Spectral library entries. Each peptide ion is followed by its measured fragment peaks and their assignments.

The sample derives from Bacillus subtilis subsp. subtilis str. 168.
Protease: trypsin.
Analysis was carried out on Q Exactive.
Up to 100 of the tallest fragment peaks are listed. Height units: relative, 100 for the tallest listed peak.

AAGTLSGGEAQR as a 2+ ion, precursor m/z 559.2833
- 113.071 (6)
- 115.087 (24) <a2>
- 129.102 (11)
- 130.086 (4)
- 131.081 (5) <GT-CO internal>
- 143.082 (24) <b2>
- 147.112 (22)
- 158.094 (2) <y1-NH3>
- 159.076 (7) <GT internal>
- 175.119 (10) <y1>
- 180.902 (3)
- 187.144 (8) <TL-CO internal>
- 200.103 (15) <b3>
- 211.145 (3)
- 212.103 (12) <AGT-H2O internal>
- 212.401 (19)
- 215.103 (8)
- 215.140 (3) <TL internal>
- 230.114 (8) <AGT internal>
- 246.181 (27)
- 254.146 (7)
- 256.131 (7)
- 267.264 (3)
- 273.157 (3) <a4>
- 283.141 (20) <b4-H2O>
- 301.151 (12) <b4>
- 301.302 (3)
- 314.171 (56)
- 325.188 (4)
- 345.250 (18)
- 362.032 (3)
- 368.230 (8)
- 374.214 (10) <y3>
- 385.243 (12)
- 396.223 (8) <b5-H2O>
- 413.241 (7)
- 550.275 (3) <precursor-H2O++>
- 617.300 (39) <y6>
- 684.209 (3)
- 704.333 (100) <y7>
- 726.480 (4)
- 817.419 (31) <y8>
- 818.408 (6)
- 918.466 (3) <y9>
- 975.485 (10) <y10>
Confidence in the match: 0.99

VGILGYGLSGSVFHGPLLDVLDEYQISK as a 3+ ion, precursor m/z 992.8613
- 101.071 (3) <immonium Q>
- 110.072 (8) <immonium H>
- 120.081 (5) <immonium F>
- 129.102 (13) <a2>
- 130.086 (4) <y1-NH3>
- 136.076 (34) <immonium Y>
- 143.118 (11) <GI-CO internal>
- 147.113 (10) <y1>
- 157.097 (12) <b2>
- 171.113 (11) <GI internal>
- 188.139 (3)
- 193.097 (4) <GY-CO internal>
- 197.165 (3)
- 199.180 (9) <IL-CO internal>
- 201.123 (2) <LS internal>
- 214.119 (3)
- 216.134 (5) <y2-H2O>
- 221.092 (5) <GY internal>
- 225.160 (25)
- 227.176 (5) <IL internal>
- 228.134 (3)
- 234.145 (28) <y2>
- 239.175 (5)
- 242.186 (6) <a3>
- 245.076 (4) <DE internal>
- 270.181 (100) <b3>
- 275.141 (5)
- 278.113 (9) <GYG internal>
- 284.197 (13) <GIL internal>
- 285.132 (4) <FH internal>
- 289.154 (5)
- 292.129 (8) <YQ internal>
- 299.208 (9)
- 327.201 (16)
- 334.176 (5) <LGY internal>
- 338.244 (8)
- 341.218 (10) <GILG internal>
- 347.229 (21) <y3>
- 355.270 (17) <a4>
- 363.203 (7)
- 377.182 (5)
- 383.266 (7) <b4>
- 388.224 (9)
- 391.198 (12) <LGYG internal>
- 395.265 (5)
- 402.240 (5)
- 412.292 (15) <a5>
- 440.289 (6) <b5>
- 445.246 (5)
- 458.260 (7) <y4-NH3>
- 462.272 (10)
- 475.288 (8) <y4>
- 476.288 (11)
- 478.227 (3)
- 490.264 (13)
- 501.313 (4)
- 504.282 (7)
- 558.330 (5)
- 575.358 (7) <a6>
- 603.354 (4) <b6>
- 615.275 (3)
- 638.352 (9) <y5>
- 642.362 (4) <b7-H2O>
- 660.369 (3) <b7>
- 757.401 (2)
- 767.394 (15) <y6>
- 785.395 (6)
- 828.448 (5)
- 842.417 (3)
- 882.423 (9) <y7>
- 948.468 (3)
- 995.510 (10) <y8>
- 1005.481 (9)
- 1062.505 (3)
- 1095.578 (3)
- 1159.114 (5) <y21++>
- 1187.629 (15) <y22++>
- 1189.097 (3)
- 1209.606 (11) <y10>
- 1280.660 (3)
- 1311.709 (3)
- 1322.688 (7) <y11>
- 1355.693 (2)
- 1500.755 (3)
- 1532.806 (12)
- 1589.843 (24) <y14>
- 1607.846 (3)
- 1726.905 (15) <y15>
- 1873.970 (6) <y16>
- 1973.034 (4) <y17>
- 2060.073 (4) <y18>
- 2117.094 (15) <y19>
- 2187.135 (8)
- 2204.125 (34) <y20>
- 2318.197 (9)
- 2356.207 (3) <y22-H2O>
- 2537.295 (24) <y23>
- 2576.310 (6) <y24-H2O>
- 2594.312 (74) <y24>
- 2707.399 (21) <y25>
Confidence in the match: 0.99